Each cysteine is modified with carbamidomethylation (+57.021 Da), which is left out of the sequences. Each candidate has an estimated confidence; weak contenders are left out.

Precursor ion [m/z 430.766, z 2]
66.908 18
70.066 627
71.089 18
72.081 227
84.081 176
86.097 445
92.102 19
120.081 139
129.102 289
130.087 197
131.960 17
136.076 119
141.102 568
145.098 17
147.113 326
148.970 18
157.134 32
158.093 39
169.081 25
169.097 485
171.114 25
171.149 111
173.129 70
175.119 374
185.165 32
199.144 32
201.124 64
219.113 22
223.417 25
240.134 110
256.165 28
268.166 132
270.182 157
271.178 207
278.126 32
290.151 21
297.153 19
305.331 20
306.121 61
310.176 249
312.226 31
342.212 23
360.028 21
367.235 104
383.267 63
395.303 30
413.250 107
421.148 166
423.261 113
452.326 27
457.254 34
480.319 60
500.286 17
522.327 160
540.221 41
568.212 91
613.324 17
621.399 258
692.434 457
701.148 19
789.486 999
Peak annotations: 147.113 = y1; 310.176 = y2; 423.261 = y3; 522.327 = y4; 621.399 = y5; 692.434 = y6; 789.486 = y7; 169.097 = b2; 240.134 = b3; 129.102 = y1-H2O; 130.087 = y1-NH3; 141.102 = a2; 171.114 = int. AV; 171.149 = int. VV-CO; 199.144 = int. VV; 268.166 = int. PAV; 270.182 = int. AVV; 312.226 = int. VVL; 367.235 = int. PAVV; 383.267 = int. AVVL; 480.319 = int. PAVVL; 70.066 = immonium P; 72.081 = immonium V; 84.081 = immonium K-NH3; 86.097 = immonium L/I; 136.076 = immonium Y
What it could be:
  APAVVLYK, 99%
Modified residues: none | Formula: C42H69N9O10 | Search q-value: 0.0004 | Protein's organism: Verticillium dahliae

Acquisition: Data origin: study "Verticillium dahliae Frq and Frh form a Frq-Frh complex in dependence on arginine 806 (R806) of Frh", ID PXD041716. Origin (species): Verticillium dahliae JR2. Recorded for this sample: strain: JR2; material: mycelium; medium: simulated xylem medium; time: 2 days; extract: GFP pull-down eluate. Protease used: trypsin. Instrument used: Q Exactive HF. Fragment m/z values are singly charged equivalents where a charge could be assigned, and as recorded otherwise.